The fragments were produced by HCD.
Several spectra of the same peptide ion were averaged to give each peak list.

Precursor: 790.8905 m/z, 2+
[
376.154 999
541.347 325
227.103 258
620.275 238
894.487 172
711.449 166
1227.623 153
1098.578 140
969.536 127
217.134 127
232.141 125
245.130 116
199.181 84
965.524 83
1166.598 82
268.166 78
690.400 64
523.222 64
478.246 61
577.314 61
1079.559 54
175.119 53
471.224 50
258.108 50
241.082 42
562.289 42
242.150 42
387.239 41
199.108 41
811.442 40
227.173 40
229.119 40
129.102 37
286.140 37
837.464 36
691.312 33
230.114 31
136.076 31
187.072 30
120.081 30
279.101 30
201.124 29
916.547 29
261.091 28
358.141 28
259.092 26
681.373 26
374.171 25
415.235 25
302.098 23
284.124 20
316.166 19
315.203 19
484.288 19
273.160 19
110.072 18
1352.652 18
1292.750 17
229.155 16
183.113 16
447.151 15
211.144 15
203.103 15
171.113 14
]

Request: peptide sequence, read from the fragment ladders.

The precursor sits at m/z 790.8905 with charge 2+, so the neutral mass is 1579.766 Da.

y ions read from the C-terminal end; the starting point is water plus a proton (19.018):
y1 175.119: +156.101 = R
y? 478.246: +303.127 = possibly M(+15.99) + R (order not shown)
y? 577.314: +99.068 = V
y? 690.400: +113.086 = L/I
y? 837.464: +147.064 = F
y? 894.487: +57.023 = G
y? 965.524: +71.037 = A
y? 1079.559: +114.035 = N
y? 1166.598: +87.039 = S
y? 1352.652: +186.054 = possibly A + D, or E + G (order not shown)
Mass difference, last y ion to MH+: 228.12 = possibly D + L/I, or E + V (order not shown)

b series, reading in from the N-terminus, initial value a proton (1.007):
b2 229.119: +228.112 = possibly D + L/I, or E + V, or M + P (order not shown)
b3 286.140: +57.021 = G

Between the cleavages of b 286.140 and y 1166.598, by the precursor mass: 129.04 = E

Partial sequence: (228.112 Da)GESNAGFLV(303.127 Da)R. Mass does not tell L from I, so L stands for either.

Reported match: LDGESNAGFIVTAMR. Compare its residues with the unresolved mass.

- LD: calculated 228.111, observed 228.112
- TAM: calculated 303.125, observed 303.127
Peptide mass: 1579.766 Da (calculated).

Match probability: 0.99
Labelled peaks: 894.487 is y8, 965.524 is y9, 1166.598 is y11, 690.400 is y6, 478.246 is y4, 577.314 is y5, 1079.559 is y10, 175.119 is y1, 229.119 is b2, 286.140 is b3, 837.464 is y7, 120.081 is imm F, 201.124 is a2, 1352.652 is y13